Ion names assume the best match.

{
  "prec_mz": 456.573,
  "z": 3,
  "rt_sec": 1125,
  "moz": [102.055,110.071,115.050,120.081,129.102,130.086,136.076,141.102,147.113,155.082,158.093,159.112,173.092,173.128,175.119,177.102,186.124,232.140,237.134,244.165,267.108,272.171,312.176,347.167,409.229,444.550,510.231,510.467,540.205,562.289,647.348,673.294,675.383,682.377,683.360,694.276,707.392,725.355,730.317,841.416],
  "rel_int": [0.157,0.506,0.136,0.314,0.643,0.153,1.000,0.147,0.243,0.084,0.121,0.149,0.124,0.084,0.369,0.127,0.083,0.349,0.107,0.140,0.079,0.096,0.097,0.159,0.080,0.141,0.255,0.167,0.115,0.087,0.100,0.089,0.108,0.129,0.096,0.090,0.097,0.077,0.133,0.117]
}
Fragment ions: 175.119 is y1 | 312.176 is y2 | 683.360 is y5 | 841.416 is y7 | 158.093 is y1-NH3 | 102.055 is immonium E | 110.071 is immonium H
Rank 1: NGK[GG]ISAEELHR
Est. probability: 90%
Other candidates: none found
Matched intensity: 20%
Cleavages seen: 4 of 10
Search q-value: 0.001
Observed mass: 1366.697 Da

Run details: Sample from Arabidopsis thaliana. Sample details: material: seedling; treatment: dexamethasone (DEX); dose: 10 uM; time: 6 h; medium: Murashige and Skoog medium; extract: ubiquitin remnant (K-ε-GG) peptide immunoprecipitation. Protease used: trypsin. MS/MS on Q Exactive Plus, fragmentation by HCD.